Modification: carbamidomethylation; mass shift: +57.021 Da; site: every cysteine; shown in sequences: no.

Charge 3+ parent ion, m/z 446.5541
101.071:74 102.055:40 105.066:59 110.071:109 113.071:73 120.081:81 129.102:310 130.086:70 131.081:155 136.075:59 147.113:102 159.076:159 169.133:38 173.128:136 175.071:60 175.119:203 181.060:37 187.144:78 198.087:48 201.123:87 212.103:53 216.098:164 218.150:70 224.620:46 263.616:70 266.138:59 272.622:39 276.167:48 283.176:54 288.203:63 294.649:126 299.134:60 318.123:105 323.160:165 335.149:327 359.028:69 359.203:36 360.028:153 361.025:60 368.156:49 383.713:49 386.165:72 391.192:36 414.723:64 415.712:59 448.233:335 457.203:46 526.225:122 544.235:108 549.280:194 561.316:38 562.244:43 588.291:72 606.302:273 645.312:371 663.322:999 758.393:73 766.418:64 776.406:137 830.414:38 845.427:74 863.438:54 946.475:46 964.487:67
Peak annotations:
mz,ion
663.322,y6
645.312,y6-18
448.233,y3
335.149,y2
606.302,y5
175.119,y1
549.280,y4
323.160,y6-18^2
216.098,int. SQ
159.076,b2
131.081,a2
776.406,y7
173.128,int. SL-28
294.649,y5-18^2
544.235,b6-18
318.123,y2-17
201.123,int. SL
101.071,imm(Q)
845.427,y8-18
758.393,y7-18
588.291,y5-18
964.487,y9
175.071,int. SS
266.138,y4-18^2
863.438,y8
198.087,int. SQ-18
224.620,y3^2
457.203,b5-18
946.475,y9-18
562.244,b6
Leading candidate: ASSQTSLGGTICR [99%]
Modifications: only the fixed ones
Theoretical neutral mass: 1336.6405 Da
Explained intensity: 66%
Order taken from the database: A1-S2, S3-Q4

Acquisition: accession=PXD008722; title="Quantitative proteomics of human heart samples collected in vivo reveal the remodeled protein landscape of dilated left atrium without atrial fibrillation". Sample: Homo sapiens. Recorded for this sample: material: right atrium biopsy; clinical group: mitral valve regurgitation; fraction: 4. Proteolytic enzyme: trypsin. Instrument and fragmentation method: Q Exactive, HCD.